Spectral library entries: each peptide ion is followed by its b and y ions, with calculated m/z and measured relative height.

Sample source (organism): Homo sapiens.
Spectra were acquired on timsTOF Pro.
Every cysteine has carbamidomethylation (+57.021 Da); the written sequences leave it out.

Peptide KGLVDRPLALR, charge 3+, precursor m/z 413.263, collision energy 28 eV
(359.240, 981)[y3] (363.243, 699)[y6^2] (420.756, 599)[y7^2] (470.290, 482)[y8^2] (472.324, 781)[y4] (513.303, 770)[b5] (526.832, 564)[y9^2] (555.343, 629)[y10^2]
(569.377, 764)[y5] (766.457, 129)[b7] (840.505, 999)[y7] (879.541, 347)[b8]

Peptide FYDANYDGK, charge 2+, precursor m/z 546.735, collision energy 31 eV
(319.161, 617)[y3] (482.225, 999)[y4] (596.267, 708)[y5] (667.305, 893)[y6] (782.332, 524)[y7] (945.395, 376)[y8]

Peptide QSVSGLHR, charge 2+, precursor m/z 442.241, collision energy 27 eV
(312.178, 999)[y2] (459.220, 749)[b5] (482.283, 545)[y4] (569.315, 787)[y5] (572.304, 583)[b6] (668.384, 749)[y6] (755.416, 439)[y7]

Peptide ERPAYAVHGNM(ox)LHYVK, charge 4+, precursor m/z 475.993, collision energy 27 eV
(409.245, 449)[y3] (454.241, 724)[b4] (462.738, 203)[b8^2] (489.247, 890)[y8^2] (546.303, 999)[y4] (548.270, 803)[b10^2] (557.777, 630)[y9^2] (607.311, 159)[y10^2]
(617.304, 514)[b5] (621.788, 760)[b11^2] (659.388, 210)[y5] (678.330, 948)[b12^2] (688.341, 883)[b6] (787.410, 630)[b7] (808.406, 449)[y14^2] (920.466, 398)[y7]
(977.487, 326)[y8]

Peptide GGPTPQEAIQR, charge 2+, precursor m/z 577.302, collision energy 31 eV
(313.151, 184)[b4] (410.203, 309)[b5] (416.262, 520)[y3] (487.299, 101)[y4] (616.341, 343)[y5] (667.305, 198)[b7] (744.400, 406)[y6] (841.453, 999)[y7]
(851.426, 309)[b9] (942.500, 69)[y8] (979.484, 215)[b10] (1039.553, 187)[y9]

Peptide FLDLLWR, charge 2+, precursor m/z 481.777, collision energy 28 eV
(376.187, 686)[b3] (474.282, 443)[y3] (587.366, 414)[y4] (702.393, 999)[y5] (815.477, 402)[y6]

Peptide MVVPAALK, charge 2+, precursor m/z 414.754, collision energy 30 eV
(260.197, 258)[y2] (330.185, 272)[b3] (331.234, 224)[y3] (402.271, 224)[y4] (499.324, 999)[y5] (598.392, 616)[y6] (697.461, 282)[y7]

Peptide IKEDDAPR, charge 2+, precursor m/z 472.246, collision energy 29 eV
(343.209, 667)[y3] (458.236, 369)[y4] (486.256, 576)[b4] (573.263, 319)[y5] (601.283, 199)[b5] (702.305, 999)[y6] (830.400, 456)[y7]

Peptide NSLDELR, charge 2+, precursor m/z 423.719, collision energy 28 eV
(288.203, 252)[y2] (417.246, 717)[y3] (430.193, 435)[b4] (532.273, 801)[y4] (645.357, 999)[y5] (732.389, 860)[y6]

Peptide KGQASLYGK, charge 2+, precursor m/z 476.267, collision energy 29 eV
(367.198, 693)[y3] (385.219, 846)[b4] (567.314, 573)[y5] (585.336, 999)[b6] (638.351, 386)[y6] (748.399, 519)[b7] (805.420, 353)[b8] (823.431, 699)[y8]

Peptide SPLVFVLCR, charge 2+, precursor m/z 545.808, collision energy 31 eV
(298.176, 449)[b3] (397.245, 265)[b4] (448.234, 546)[y3] (547.302, 293)[y4] (694.370, 999)[y5] (756.465, 237)[b7] (793.439, 742)[y6] (906.523, 501)[y7]
(916.496, 148)[b8] (1003.576, 253)[y8]

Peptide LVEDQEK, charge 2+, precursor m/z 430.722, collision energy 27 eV
(404.214, 567)[y3] (519.241, 561)[y4] (585.288, 154)[b5] (648.284, 999)[y5] (714.330, 372)[b6] (747.352, 160)[y6]